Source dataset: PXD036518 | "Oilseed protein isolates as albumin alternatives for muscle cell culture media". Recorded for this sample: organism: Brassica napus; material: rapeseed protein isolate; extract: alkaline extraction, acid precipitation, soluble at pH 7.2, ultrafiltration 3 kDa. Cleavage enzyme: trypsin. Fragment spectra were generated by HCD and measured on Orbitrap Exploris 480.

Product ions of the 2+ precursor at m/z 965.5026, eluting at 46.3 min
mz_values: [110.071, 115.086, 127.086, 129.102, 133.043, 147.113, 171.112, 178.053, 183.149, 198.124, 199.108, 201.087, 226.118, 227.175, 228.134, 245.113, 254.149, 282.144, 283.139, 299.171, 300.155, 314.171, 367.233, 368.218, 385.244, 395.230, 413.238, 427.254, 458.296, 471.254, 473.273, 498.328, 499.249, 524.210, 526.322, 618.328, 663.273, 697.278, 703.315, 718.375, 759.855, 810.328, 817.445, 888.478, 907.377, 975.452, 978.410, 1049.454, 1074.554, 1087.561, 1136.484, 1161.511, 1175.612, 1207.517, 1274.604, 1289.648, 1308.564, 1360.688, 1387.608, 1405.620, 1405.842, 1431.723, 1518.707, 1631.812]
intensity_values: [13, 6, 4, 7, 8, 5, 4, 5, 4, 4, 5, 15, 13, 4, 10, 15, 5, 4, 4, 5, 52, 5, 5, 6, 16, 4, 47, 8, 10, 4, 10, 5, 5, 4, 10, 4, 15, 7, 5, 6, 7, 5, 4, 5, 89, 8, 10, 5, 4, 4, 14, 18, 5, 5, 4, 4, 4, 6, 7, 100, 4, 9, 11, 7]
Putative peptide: VQASIAANTWAVSGTPQTK (strong, 90%)
PTMs: none; Elemental formula: C84H136N24O28; Share of listed intensity explained: 12%
Ion assignments: 129.102: y1-H2O, 147.113: y1, 228.134: b2, 282.144: b3-NH3, 299.171: b3, 473.273: y4, 718.375: y7, 817.445: y8, 888.478: y9, 1074.554: y10, 1175.612: y11, 1289.648: y12, 1360.688: y13, 1431.723: y14